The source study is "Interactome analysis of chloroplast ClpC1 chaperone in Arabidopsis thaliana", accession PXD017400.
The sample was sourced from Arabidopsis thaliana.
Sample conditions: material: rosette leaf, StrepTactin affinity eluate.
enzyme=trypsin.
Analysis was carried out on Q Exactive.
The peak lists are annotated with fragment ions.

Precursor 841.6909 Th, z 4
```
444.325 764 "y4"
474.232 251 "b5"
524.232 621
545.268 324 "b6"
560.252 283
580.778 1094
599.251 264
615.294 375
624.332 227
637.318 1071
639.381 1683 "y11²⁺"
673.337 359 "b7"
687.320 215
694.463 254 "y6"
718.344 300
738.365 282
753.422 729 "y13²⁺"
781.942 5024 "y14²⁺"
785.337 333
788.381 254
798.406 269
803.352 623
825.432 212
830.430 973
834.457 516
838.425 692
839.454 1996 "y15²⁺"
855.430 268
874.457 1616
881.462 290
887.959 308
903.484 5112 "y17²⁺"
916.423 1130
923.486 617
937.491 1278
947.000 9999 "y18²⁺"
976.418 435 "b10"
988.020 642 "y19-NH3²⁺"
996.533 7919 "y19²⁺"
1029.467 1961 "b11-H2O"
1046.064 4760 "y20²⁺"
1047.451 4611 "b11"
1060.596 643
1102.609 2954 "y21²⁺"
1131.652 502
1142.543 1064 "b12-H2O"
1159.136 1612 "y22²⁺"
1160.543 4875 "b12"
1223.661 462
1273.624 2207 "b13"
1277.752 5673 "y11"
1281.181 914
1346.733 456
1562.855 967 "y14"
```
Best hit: MITGAAQMDGAILVVSGADGPMPQTKEHILLAK
Estimated probability: 99%
Other candidates: none found
Precursor mass error: -1.6 ppm
Cleavages seen: 16 of 32
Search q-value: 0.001
Measured neutral mass: 3362.734 Da